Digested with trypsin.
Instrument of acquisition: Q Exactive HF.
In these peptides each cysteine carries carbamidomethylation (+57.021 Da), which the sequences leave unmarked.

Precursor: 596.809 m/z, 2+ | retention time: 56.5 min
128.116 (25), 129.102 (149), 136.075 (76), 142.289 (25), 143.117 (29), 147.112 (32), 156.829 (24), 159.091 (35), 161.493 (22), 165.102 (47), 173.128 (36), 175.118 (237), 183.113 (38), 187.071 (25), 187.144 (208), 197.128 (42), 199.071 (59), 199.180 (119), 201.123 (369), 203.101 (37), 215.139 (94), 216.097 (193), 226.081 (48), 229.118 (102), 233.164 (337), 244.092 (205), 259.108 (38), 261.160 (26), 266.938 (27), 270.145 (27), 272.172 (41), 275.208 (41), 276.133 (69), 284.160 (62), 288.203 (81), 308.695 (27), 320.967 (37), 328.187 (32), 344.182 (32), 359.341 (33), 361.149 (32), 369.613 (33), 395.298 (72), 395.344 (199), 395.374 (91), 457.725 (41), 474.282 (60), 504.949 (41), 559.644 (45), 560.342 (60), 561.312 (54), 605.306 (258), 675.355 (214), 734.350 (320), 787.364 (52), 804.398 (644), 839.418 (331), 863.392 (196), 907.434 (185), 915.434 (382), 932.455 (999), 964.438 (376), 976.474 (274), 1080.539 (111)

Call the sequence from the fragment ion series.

Converting the precursor at m/z 596.809 (2+) to neutral mass gives 1191.603 Da.

From the C-terminus, the y series, with water plus one proton (19.018) as its origin:
y1 175.118: +156.100 = R
y2 288.203: +113.085 = L/I
y3 474.282: +186.079 = W
y4 561.312: +87.030 = S
y5 675.355: +114.043 = N
y6 804.398: +129.043 = E
y7 932.455: +128.057 = Q
What remains between the final y ion and the whole peptide (MH+)? 260.16 = perhaps F + L/I (order unknown)

What the steps support is (260.16 Da)QENSWLR; they leave the rest open. Each L may be isoleucine.

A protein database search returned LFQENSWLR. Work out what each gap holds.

LF accounts for the 260.16 gap (calc. 260.152).
Peptide mass: 1191.604 Da (calculated).

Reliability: 99%
Peak annotations: immonium W (159.091), y(1) (175.118), a(2) (233.164), b(2) (261.160), y(2) (288.203), y(7)-H2O^2+ (457.725), y(3) (474.282), y(4) (561.312), y(5) (675.355), y(6)-NH3 (787.364), y(6) (804.398), y(7)-NH3 (915.434), y(7) (932.455)
Probable co-eluting peptide: DLTEEVEAMR, 2+, precursor 596.78. Ions: b(2) (229.118), y(5) (605.306), y(6) (734.350), y(7) (863.392), y(8) (964.438)